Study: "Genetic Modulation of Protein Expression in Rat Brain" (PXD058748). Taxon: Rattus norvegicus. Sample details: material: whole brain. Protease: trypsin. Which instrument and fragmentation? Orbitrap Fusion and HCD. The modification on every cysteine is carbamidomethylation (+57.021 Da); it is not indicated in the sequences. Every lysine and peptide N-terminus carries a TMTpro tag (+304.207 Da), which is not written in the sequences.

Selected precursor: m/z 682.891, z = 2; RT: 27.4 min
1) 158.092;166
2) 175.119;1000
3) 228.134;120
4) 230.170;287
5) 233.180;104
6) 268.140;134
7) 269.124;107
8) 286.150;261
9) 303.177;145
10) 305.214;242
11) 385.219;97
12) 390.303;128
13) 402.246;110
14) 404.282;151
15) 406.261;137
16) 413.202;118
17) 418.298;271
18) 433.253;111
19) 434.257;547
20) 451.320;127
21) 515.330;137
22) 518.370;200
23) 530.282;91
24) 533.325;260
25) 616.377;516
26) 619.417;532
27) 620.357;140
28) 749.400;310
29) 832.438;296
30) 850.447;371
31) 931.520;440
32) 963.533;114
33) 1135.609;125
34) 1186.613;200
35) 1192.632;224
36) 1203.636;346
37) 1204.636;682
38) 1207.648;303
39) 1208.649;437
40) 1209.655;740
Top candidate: EVSETLVQR (near certain)
PTMs: only the fixed ones
Molecular formula: C52[13C]7H102N14[15N]2O20
Intensity explained: 47%
Backbone bonds with an ion: 8 of 8
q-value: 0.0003
Protein: SH2 domain containing 3C (Predicted) (Sh2d3c, A6JU82)
Location: 223-231
Organism: Rattus norvegicus
Measured neutral mass: 1363.767 Da
Order not fixed by the main ion series: none
Ions assigned:
158.092 → y1-NH3
175.119 → y1
228.134 → int VQ
286.150 → y2-NH3
303.177 → y2
305.214 → tag ion
385.219 → y3-NH3
402.246 → y3
406.261 → a1
434.257 → b1
515.330 → y4
533.325 → b2
616.377 → y5
620.357 → b3
749.400 → b4
850.447 → b5
931.520 → y8
963.533 → b6